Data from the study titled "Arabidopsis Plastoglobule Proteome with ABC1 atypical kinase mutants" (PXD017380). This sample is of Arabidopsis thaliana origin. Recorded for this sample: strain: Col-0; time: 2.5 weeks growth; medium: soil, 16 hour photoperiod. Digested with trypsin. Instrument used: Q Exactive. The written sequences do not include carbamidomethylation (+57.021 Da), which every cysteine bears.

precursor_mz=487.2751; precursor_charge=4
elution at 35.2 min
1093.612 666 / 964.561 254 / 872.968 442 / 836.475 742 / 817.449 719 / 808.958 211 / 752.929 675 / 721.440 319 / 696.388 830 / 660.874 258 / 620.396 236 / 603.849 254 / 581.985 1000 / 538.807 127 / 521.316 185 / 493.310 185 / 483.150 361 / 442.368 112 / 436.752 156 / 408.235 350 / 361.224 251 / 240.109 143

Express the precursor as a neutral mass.
The value is 1945.071 Da, the product of (m/z − 1.00728) and 4.

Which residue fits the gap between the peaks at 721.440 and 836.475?
Measured gap 115.035 versus residue mass 115.027: a match to aspartate (D).

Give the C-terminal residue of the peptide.
The residue is arginine (R).

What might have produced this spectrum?
IAQEIANLEKDTGFKLR, probability 99%

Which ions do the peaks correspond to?
361.224 = y6++; 603.849 = y10++; 620.396 = y5+; 660.874 = y11++; 696.388 = y12++; 721.440 = y6+; 752.929 = y13++; 817.449 = y14++; 836.475 = y7+; 872.968 = y15-NH3++; 964.561 = y8+; 1093.612 = y9+

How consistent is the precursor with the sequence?
Referenced to the computed m/z of 487.2731, the error is +4.1 ppm.

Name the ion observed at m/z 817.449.
m/z 817.449 is due to y14++, that is, the last 14 residues (EIANLEKDTGFKLR), charge 2+.

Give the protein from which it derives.
Thylakoid lumenal 15.0 kDa protein 2, chloroplastic (At5g52970, Q9LVV5), residues 107 to 123; it is shared, with other genes numbering 4.